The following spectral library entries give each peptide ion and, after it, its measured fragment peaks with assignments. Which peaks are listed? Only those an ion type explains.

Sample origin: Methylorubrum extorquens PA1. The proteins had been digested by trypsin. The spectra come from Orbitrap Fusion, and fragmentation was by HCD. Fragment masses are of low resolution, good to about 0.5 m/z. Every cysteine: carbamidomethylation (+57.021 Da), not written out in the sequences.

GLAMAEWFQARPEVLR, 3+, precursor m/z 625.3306
120.05  9 = imm F; 143.10  39 = a2; 171.02  25 = b2; 175.13  12 = y1; 242.11  33 = b3; 288.24  3 = y2; 373.21  4 = b4; 387.28  3 = y3; 558.49  24 = y9^2+; 651.59  59 = y10^2+;
716.26  44 = y11^2+; 751.62  100 = y12^2+; 752.28  27 = y6-NH3; 817.15  68 = y13^2+; 852.83  63 = y14^2+
Estimated probability: 0.99

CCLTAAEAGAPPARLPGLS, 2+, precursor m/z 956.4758
321.05  17 = b2; 355.26  14 = y4-H2O; 373.29  37 = y4; 434.28  17 = b3; 486.54  11 = y5; 517.29  14 = b4-H2O; 535.35  22 = b4; 588.33  12 = b5-H2O; 659.37  10 = b6-H2O; 689.53  12 = y15^2+;
907.68  100 = y9; 908.52  18 = y9 M+1; 916.42  9 = b9-H2O; 934.56  10 = b9; 947.62  16 = p-H2O^2+; 1005.51  18 = b10; 1106.75  10 = y12; 1235.77  9 = y13; 1306.87  9 = y14
Estimated probability: 0.99

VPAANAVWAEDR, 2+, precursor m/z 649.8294
169.16  41 = a2; 175.05  10 = y1; 197.12  13 = b2; 240.16  16 = a3; 268.13  11 = b3; 290.16  10 = y2; 311.31  9 = a4; 339.20  8 = b4; 402.15  3 = y3-NH3; 419.24  5 = y3;
425.26  19 = a5; 436.38  4 = b5-NH3; 490.29  13 = y4; 507.41  9 = b6-NH3 or y9-H2O^2+; 524.55  13 = b6; 600.42  100 = y11^2+; 606.49  3 = b7-NH3; 623.57  3 = b7; 641.06  4 = p-H2O^2+; 641.71  9 = p-NH3^2+;
676.38  39 = y5; 677.18  6 = y5 M+1; 775.53  24 = y6; 776.39  5 = y6 M+1; 846.59  18 = y7; 960.64  26 = y8; 961.54  4 = y8 M+1; 1014.45  3 = y9-NH3; 1031.56  21 = y9; 1032.57  9 = y9 M+1;
1102.71  31 = y10; 1103.62  7 = y10 M+1; 1199.74  3 = y11
Estimated probability: 0.99

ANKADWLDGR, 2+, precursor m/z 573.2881
169.05  19 = b2-NH3; 175.19  40 = y1; 232.04  67 = y2; 296.16  22 = b3-H2O; 314.25  44 = b3; 347.19  74 = y3; 460.29  43 = y4; 461.48  17 = y4 M+1; 480.87  33 = y8^2+; 564.34  52 = p-H2O^2+;
646.46  33 = y5; 761.56  51 = y6; 832.54  100 = y7; 960.64  30 = y8
Estimated probability: 0.99